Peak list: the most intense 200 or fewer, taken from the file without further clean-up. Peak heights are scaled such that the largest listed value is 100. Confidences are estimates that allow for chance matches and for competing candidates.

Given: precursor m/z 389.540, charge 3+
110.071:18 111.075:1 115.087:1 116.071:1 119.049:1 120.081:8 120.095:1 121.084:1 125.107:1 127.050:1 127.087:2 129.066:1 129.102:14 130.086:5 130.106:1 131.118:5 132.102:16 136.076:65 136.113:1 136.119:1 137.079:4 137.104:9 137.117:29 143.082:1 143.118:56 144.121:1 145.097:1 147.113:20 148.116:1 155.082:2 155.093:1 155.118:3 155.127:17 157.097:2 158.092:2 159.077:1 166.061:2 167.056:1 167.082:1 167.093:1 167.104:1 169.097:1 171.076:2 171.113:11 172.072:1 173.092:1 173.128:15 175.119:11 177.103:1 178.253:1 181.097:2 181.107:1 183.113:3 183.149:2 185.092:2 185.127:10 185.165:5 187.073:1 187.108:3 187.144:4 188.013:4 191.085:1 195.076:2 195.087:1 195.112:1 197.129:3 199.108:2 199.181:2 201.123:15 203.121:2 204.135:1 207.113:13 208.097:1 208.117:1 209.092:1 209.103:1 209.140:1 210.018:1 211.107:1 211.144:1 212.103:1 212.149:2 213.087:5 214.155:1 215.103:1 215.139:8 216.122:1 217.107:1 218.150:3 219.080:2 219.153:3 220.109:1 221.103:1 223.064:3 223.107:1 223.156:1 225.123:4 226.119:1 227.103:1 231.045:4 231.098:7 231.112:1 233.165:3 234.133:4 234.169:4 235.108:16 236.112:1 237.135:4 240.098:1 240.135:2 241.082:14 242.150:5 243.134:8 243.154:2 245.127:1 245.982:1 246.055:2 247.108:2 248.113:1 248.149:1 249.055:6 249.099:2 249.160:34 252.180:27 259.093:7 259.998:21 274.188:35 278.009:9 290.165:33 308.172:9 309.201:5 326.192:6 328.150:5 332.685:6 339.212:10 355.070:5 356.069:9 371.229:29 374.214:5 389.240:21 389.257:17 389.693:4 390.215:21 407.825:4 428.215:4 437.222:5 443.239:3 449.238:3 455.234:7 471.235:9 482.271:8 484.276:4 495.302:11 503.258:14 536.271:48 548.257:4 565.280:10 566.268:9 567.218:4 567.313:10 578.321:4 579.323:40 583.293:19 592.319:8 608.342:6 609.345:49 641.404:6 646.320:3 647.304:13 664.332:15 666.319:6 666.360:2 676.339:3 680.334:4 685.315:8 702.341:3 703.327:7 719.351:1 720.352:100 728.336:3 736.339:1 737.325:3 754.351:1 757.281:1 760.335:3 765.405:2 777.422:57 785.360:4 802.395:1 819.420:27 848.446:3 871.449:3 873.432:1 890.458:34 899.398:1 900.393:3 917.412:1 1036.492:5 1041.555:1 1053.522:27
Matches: {"LYAVHQEGNK[Label:13C(6)15N(2)]": "very high"}
Monoisotopic mass: 1165.5971 Da
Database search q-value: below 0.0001
Species: Homo sapiens
Stretches of unproven order: G8-N9
Identified fragments: 110.071 = immonium H, 111.075 = immonium H isotope, 136.076 = immonium Y, 137.079 = immonium Y isotope, 137.117 = y1-H2O, 155.127 = y1, 249.160 = a2, 308.172 = internal AVH, 326.192 = y3, 437.222 = y4-H2O, 455.234 = y4, 471.235 = internal YAVH, 565.280 = y5-H2O, 566.268 = y5-NH3, 583.293 = y5, 702.341 = y6-H2O, 703.327 = y6-NH3, 720.352 = y6, 802.395 = y7-NH3, 819.420 = y7, 873.432 = y8-NH3, 890.458 = y8, 1036.492 = y9-NH3, 1053.522 = y9

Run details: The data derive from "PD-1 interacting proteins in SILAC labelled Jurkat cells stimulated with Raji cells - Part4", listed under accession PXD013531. The sample material stems from Homo sapiens. The sample: strain: Jurkat T cells with heavy-labelled Raji B cells; material: PD-1-OST affinity-purified complexes from cell lysate; extract: Strep-Tactin affinity purification. Peptides were generated by digestion with trypsin. Recorded on Orbitrap Fusion Lumos. Fragment m/z values are singly charged equivalents where a charge could be assigned, and as recorded otherwise.